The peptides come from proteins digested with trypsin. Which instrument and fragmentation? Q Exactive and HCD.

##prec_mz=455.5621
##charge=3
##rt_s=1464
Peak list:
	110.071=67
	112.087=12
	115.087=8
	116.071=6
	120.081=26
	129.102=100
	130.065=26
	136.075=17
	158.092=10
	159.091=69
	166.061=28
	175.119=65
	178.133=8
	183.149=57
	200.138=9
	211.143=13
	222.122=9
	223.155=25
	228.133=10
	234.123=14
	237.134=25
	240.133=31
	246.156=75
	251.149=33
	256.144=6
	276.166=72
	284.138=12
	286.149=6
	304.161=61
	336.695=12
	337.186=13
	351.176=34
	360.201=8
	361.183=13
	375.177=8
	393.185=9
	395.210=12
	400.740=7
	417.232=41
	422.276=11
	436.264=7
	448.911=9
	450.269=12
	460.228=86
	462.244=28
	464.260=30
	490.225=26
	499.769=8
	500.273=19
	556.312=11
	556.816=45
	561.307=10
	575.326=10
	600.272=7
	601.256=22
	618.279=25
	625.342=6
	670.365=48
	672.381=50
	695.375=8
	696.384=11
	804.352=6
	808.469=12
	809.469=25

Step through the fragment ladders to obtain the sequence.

With m/z 455.5621 and charge 3+, the precursor has a neutral mass of 1363.664 Da.

y ladder (C-terminus first), start = water + proton (19.018):
y1 175.119: +156.101 = R
y2 246.156: +71.037 = A
y3 361.183: +115.027 = D
y4 490.225: +129.042 = E
y5 618.279: +128.054 = Q
Interval from the last y ion to the full peptide (MH+): 746.39 = a gap, left open

b series, read from the N-terminus, beginning at a proton (1.007):
b2 237.134: +236.127 = a gap consistent with H + V
b3 351.176: +114.042 = N
b4 464.260: +113.084 = L/I
b5 561.307: +97.047 = P

Between the cleavages of b 561.307 and y 618.279, by the precursor mass: 186.09 = W

Reading, N- to C-terminus: {236.127}NLPWQEDAR (unresolved stretches are given as masses). L = Leu or Ile.

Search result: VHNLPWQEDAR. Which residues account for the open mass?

VH accounts for the 236.127 gap (calc. 236.127).
Peptide mass: 1363.663 Da (calculated).

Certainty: very high, 99%
Assignments:
175.119,y1
246.156,y2
361.183,y3
490.225,y4
618.279,y5
237.134,b2
351.176,b3
464.260,b4
561.307,b5
158.092,y1-NH3
600.272,y5-H2O
601.256,y5-NH3
436.264,a4
462.244,int. HNLP
110.071,imm H
112.087,imm R-NH3
159.091,imm W